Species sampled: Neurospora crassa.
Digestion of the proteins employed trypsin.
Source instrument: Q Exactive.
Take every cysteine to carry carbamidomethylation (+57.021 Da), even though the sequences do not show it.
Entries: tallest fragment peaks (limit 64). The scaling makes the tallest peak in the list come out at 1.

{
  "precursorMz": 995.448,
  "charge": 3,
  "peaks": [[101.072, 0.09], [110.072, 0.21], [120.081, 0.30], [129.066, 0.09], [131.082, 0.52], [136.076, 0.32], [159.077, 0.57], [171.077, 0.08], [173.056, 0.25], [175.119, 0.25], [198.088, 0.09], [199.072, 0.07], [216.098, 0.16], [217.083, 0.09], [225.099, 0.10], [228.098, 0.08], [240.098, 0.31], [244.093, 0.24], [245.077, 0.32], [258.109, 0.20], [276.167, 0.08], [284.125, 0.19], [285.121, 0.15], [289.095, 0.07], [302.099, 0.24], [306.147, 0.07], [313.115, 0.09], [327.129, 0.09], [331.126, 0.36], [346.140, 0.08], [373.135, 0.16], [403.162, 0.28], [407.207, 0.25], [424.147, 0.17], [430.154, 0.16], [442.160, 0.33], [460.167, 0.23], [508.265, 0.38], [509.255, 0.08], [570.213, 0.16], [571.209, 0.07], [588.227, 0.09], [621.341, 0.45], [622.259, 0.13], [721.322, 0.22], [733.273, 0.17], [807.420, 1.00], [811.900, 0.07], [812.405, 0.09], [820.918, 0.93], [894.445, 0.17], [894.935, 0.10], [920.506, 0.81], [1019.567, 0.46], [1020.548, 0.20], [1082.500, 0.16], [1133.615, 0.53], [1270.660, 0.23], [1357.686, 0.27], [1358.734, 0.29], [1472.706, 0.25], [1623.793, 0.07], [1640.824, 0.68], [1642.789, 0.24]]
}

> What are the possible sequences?
SAGDEQYAGCTGFPADSHNVIWLTMTR (confidence 99%)

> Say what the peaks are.
y1 +R (175.119); y2 +T (276.167); y3 +M (407.207); y5 +LT (621.341); y6 +W (807.420); y7 +I (920.506); y8 +V (1019.567); y9 +N (1133.615); y10 +H (1270.660); y14 (1640.824); y14 2+ (820.918); y15 2+ +F (894.445); b2 +SA (159.077); b3 +G (216.098); b4 +D (331.126); b5 +E (460.167); b6 +Q (588.227); y14-NH3 (1623.793); y14-H2O 2+ (811.900); y14-NH3 2+ (812.405); b3-H2O (198.088); b4-H2O (313.115); b5-H2O (442.160); b6-H2O (570.213); b6-NH3 (571.209); b7-H2O (733.273); a2 (131.082); internal AG (129.066); internal GD (173.056); internal DE-CO (217.083); internal SH (225.099); internal EQ-H2O (240.098); internal AGD (244.093); internal DE (245.077); internal EQ (258.109); internal PAD (284.125); internal AGC (289.095); internal GDE (302.099); internal TGF (306.147); internal DEQ (373.135); internal GDEQ (430.154); internal PADSHN (622.259); immonium Q (101.072); immonium H (110.072); immonium F (120.081); immonium Y (136.076)

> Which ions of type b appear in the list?
b2, b3, b4, b5 and b6.

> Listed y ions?
y1, y2, y3, y5, y6, y7, y8, y9, y10, y14 and y15.